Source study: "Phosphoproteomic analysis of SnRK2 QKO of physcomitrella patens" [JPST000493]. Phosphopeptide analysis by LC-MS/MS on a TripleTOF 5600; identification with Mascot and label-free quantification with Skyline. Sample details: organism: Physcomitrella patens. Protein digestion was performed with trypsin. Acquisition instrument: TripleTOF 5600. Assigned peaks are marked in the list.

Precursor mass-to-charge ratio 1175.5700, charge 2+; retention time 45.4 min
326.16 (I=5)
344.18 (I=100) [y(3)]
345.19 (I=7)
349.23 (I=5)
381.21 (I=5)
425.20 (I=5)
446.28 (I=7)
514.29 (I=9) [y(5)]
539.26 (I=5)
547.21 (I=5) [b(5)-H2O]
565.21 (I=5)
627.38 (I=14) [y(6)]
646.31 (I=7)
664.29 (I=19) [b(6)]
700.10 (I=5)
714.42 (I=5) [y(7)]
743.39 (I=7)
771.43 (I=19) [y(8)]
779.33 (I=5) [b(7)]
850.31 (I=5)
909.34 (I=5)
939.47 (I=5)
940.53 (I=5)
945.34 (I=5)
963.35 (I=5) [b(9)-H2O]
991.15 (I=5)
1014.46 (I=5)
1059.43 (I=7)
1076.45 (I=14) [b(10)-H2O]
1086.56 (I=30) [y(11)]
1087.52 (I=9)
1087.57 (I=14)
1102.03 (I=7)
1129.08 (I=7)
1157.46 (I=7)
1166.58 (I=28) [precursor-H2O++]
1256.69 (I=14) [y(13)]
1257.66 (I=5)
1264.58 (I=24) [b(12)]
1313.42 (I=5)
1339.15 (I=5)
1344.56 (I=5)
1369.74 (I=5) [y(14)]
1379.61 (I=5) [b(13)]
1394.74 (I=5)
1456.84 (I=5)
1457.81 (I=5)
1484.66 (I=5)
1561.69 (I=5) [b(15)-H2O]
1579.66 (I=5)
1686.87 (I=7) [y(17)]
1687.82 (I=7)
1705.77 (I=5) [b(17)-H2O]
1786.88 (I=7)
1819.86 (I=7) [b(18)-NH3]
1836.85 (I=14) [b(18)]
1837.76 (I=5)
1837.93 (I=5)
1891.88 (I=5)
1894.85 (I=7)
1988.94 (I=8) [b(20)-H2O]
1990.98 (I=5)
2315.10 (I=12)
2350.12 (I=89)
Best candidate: NDFSTVDDSLGIDSLGSLGLPVE (0.99)
Molecular formula: C101H160N24O40 | Calculated mass: 2349.1224 Da | Precursor error: +1.3 ppm | Neutral mass: 2349.125 Da | Residues the ladder does not order: N1-V6, D8-S9, G11-I12, S14-L15, G19-L20, P21-E23